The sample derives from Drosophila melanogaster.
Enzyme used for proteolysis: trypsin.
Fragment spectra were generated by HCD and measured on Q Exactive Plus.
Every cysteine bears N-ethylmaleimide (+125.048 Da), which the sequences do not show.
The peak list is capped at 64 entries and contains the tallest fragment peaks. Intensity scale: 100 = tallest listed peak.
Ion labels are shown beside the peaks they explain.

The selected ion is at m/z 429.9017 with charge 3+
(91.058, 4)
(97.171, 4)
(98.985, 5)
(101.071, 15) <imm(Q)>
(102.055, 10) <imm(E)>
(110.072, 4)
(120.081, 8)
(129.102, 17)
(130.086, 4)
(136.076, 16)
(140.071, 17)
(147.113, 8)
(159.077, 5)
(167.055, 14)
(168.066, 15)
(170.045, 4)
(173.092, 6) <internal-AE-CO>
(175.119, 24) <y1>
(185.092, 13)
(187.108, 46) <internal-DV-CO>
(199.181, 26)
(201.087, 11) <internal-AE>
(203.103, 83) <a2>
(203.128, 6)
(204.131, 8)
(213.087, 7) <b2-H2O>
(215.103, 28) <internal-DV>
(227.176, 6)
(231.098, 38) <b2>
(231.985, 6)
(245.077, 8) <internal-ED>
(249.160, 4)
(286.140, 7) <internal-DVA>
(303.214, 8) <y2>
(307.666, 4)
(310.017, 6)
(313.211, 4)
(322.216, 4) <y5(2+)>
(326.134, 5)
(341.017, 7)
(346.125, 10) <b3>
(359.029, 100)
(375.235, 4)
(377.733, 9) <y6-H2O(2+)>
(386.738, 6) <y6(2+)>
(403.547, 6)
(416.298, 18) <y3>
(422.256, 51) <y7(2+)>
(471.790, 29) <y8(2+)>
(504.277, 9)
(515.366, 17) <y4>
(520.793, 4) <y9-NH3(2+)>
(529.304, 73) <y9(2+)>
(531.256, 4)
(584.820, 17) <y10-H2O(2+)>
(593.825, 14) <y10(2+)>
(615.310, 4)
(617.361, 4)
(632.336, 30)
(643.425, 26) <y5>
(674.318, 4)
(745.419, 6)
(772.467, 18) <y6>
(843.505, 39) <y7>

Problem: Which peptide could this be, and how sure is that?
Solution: TEDVAEQVIKR (confidence 99%)

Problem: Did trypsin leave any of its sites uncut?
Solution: Total missed: 1 (after K10).

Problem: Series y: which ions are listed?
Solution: y1, y2, y3, y4, y5, y6, y7, y8, y9 and y10.